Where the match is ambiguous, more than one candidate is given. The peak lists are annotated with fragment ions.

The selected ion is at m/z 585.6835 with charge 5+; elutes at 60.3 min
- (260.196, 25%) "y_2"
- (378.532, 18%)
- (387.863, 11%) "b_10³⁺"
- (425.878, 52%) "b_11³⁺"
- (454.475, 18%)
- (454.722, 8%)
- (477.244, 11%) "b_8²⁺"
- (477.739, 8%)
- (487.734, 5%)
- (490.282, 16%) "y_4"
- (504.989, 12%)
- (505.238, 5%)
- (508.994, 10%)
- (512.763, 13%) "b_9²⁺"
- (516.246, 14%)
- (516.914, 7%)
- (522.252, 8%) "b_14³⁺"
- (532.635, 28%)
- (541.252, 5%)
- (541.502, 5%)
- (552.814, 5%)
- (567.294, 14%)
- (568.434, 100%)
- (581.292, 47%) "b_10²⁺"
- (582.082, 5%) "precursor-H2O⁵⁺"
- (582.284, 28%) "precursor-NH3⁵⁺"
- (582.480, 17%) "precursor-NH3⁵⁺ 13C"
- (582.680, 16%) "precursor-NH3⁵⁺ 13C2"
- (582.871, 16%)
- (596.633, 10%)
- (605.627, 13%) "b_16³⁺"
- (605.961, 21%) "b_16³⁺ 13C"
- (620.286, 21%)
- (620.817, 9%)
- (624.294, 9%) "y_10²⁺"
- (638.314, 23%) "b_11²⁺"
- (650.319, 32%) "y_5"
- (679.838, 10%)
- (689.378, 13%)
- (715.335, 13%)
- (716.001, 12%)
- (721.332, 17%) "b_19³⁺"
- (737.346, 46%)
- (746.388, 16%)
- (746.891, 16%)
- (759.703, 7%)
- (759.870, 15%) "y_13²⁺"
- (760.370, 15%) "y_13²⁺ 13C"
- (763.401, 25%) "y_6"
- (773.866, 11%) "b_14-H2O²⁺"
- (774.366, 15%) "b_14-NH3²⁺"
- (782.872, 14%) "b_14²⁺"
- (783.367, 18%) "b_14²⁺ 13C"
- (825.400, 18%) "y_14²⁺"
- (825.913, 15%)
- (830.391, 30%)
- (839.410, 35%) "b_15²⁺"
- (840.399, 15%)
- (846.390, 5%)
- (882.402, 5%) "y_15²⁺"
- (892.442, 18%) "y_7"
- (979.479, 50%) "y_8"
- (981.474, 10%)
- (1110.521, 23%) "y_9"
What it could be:
1. (pyro)-QASRLREEAHNMGTIHMSEIC(cam)TELK, probability 99%
Modified residues: cyclisation to pyroglutamate on the N-terminus and carbamidomethylation on C21 | Calculated monoisotopic mass: 2923.3739 Da | Error: +2.5 ppm | Share of listed intensity explained: 54% | Organism: Homo sapiens | Precursor neutral mass: 2923.381 Da | Order not fixed by the main ion series: Q1-E8, G13-T14, T22-E23, L24-K25

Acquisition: organism=Homo sapiens. The sample: strain: U2OS; extract: His10-SUMO-2 conjugate purification (denaturing). Proteolysis was carried out with trypsin. Method used for fragmentation: HCD.